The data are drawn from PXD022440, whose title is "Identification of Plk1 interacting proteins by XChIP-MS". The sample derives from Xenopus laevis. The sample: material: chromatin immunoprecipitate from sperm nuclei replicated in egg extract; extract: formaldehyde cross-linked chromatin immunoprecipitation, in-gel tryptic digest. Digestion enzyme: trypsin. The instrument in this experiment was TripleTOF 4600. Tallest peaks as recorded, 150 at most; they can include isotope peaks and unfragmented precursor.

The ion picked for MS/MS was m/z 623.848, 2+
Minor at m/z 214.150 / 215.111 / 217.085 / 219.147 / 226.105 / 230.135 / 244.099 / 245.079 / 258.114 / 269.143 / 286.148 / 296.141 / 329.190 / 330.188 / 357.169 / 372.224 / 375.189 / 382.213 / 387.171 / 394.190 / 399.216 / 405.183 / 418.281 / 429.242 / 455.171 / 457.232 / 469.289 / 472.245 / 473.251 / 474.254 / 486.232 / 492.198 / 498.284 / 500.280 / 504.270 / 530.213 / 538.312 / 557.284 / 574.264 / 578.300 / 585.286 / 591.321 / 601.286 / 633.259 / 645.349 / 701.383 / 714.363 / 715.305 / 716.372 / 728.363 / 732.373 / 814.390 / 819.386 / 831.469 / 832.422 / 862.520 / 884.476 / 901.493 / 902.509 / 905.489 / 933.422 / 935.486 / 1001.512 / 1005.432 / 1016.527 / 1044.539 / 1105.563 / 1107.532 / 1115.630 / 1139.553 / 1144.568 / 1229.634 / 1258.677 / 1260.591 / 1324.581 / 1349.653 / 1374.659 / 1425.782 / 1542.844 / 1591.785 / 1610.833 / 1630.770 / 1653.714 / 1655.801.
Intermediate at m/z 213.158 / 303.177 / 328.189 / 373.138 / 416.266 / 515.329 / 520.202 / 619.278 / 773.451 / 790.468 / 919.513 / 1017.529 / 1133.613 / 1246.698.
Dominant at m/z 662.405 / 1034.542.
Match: IVDEQFVLQR
Confidence in the match: 99%
PTMs: none
Elemental formula: C56H91N15O17
Calculated monoisotopic mass: 1245.6717 Da
Cleavages seen: 8 of 9
From protein: Very long-chain specific acyl-CoA dehydrogenase, mitochondrial (acadvl.L, A0A1L8H4A9)
Location: 541-550
Taxon: Xenopus laevis
Neutral mass: 1245.681 Da
Residues the ladder does not order: Q9-R10
Assigned peaks:
* 1034.542 = y8
* 662.405 = y5
* 790.468 = y6
* 919.513 = y7
* 1133.613 = y9
* 416.266 = y3
* 515.329 = y4
* 213.158 = b2
* 373.138 = internal-DEQ
* 303.177 = y2
* 328.189 = b3
* 773.451 = y6-17
* 387.171 = internal-EQF-18
* 245.079 = internal-DE
* 585.286 = b5
* 217.085 = internal-DE-28
* 732.373 = b6
* 901.493 = y7-18
* 457.232 = b4
* 286.148 = y2-17
* 1016.527 = y8-18
* 405.183 = internal-EQF
* 814.390 = b7-17
* 714.363 = b6-18
* 329.190 = b3 isotope